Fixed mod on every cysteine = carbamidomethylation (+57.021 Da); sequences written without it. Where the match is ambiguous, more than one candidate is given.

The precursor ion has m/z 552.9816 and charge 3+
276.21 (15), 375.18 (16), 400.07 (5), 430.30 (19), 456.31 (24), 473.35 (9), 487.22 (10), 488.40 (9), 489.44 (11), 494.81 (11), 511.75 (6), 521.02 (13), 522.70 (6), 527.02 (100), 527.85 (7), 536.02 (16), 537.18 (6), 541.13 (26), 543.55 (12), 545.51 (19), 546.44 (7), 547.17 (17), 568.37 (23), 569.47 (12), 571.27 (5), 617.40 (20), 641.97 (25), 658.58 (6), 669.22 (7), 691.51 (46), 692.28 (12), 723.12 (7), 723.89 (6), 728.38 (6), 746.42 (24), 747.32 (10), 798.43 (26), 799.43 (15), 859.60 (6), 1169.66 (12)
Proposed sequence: VLELLTELEELVEK - almost certain, 99%
PTMs: none
Molecular formula: C75H129N15O26
Theoretical neutral mass: 1655.9233 Da
Error: -0.2 ppm
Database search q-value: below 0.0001
Ion assignments:
276.21  y2
375.18  y3
400.07  b7++
430.30  y7++
456.31  b8++
494.81  y8++
511.75  b9-H2O++
521.02  b9++
545.51  y9++
547.17  precursor-H2O+++
568.37  b5
617.40  y5
641.97  b11++
658.58  y11++
691.51  b12++
723.12  y12++
728.38  y6-H2O
746.42  y6
747.32  y6 isotope
798.43  b7
799.43  b7 isotope
859.60  y7
1169.66  b10

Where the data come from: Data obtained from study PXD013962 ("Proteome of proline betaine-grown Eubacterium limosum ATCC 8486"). Species sampled: Eubacterium limosum. Sample details: strain: ATCC 8486; material: cells; medium: defined medium with 50 mM proline betaine; treatment: growth substrate proline betaine. Enzyme: trypsin. These spectra were measured on Orbitrap Fusion. The fragment scans are low resolution (about ±0.5 m/z).